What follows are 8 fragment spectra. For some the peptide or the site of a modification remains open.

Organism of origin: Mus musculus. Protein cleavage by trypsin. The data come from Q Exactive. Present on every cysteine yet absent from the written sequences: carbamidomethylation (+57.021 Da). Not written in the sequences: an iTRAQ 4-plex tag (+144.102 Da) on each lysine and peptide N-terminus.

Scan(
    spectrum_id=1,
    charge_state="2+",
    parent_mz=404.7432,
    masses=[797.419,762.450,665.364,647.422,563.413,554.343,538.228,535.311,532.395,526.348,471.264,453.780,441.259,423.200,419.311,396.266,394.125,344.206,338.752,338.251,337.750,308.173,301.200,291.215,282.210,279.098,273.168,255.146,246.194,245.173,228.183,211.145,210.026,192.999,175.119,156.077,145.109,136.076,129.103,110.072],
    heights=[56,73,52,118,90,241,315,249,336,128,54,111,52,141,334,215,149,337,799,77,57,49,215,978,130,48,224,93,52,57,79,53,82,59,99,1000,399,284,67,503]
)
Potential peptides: no peptide assigned

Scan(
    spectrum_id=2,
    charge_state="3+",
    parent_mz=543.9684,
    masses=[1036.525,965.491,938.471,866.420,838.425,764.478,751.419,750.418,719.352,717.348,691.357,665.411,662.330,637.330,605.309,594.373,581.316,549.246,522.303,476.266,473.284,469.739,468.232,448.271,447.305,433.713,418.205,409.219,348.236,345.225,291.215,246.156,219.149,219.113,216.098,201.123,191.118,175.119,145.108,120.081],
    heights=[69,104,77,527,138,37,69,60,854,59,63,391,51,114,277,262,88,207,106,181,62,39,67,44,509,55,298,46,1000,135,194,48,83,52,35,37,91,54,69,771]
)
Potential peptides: {"TYNQSQSNKK": "40%"}
Ions assigned: intact tag = 145.108, b1 = 246.156, y1 = 291.215, b2 = 409.219, y4 = 764.478, b6 = 866.420

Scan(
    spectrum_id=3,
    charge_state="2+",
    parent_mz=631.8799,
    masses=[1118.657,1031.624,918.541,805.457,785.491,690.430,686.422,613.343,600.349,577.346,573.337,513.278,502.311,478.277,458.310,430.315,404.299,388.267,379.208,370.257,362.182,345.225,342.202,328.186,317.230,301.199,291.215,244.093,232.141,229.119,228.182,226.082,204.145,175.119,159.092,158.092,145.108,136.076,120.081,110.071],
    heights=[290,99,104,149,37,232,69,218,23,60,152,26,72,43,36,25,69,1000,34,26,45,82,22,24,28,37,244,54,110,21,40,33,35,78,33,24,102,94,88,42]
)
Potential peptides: no confident match

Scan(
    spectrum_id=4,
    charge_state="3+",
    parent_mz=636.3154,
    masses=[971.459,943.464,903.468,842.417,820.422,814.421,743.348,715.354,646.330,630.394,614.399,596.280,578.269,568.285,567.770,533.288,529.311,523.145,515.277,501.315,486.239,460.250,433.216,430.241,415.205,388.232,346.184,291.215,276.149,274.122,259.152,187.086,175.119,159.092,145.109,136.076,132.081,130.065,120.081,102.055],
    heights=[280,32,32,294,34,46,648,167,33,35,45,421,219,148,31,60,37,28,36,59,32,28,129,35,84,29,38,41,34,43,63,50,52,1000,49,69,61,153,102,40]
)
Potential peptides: unidentified

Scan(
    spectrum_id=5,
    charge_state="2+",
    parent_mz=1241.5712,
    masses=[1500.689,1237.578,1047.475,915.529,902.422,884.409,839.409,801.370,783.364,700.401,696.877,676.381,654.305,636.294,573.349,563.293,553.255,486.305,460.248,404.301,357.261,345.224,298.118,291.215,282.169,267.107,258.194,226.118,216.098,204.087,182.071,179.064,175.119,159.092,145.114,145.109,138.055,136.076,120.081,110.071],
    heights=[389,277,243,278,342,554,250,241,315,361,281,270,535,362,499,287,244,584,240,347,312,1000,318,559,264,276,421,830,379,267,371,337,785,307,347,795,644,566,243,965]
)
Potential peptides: no reliable match

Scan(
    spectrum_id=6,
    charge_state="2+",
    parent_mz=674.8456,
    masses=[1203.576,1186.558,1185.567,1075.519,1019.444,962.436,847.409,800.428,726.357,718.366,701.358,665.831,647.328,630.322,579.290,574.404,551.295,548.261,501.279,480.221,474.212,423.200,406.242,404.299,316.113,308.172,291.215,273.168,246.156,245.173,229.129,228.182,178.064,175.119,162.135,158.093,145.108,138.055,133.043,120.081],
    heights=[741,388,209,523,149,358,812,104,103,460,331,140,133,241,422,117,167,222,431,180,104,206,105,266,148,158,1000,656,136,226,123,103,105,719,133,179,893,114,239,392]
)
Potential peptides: unknown

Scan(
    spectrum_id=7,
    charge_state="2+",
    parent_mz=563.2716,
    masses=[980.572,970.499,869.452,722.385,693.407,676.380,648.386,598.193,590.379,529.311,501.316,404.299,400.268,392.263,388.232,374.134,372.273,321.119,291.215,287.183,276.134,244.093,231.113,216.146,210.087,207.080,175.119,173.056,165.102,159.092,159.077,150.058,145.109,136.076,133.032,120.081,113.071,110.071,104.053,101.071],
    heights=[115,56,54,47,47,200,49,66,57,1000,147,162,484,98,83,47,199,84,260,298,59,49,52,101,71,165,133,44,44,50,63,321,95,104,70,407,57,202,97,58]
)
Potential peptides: not identified

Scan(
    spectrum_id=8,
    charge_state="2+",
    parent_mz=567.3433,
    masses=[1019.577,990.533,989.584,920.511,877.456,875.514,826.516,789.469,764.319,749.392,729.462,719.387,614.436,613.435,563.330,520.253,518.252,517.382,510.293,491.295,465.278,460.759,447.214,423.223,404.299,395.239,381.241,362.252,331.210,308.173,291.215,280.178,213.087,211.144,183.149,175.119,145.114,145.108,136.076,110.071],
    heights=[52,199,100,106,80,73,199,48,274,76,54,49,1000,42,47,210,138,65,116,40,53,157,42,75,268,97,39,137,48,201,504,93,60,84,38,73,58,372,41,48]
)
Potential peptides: {"YPDPLIK": "95%"}
Ions assigned: immonium Y = 136.076, intact tag = 145.108, PL-CO internal = 183.149, PL internal = 211.144, PD internal = 213.087, a1 = 280.178, y1 = 291.215, b1 = 308.173, y2 = 404.299, PDPL internal = 423.223, y3 = 517.382, b3 = 520.253, y4 = 614.436, y5 = 729.462, y6 = 826.516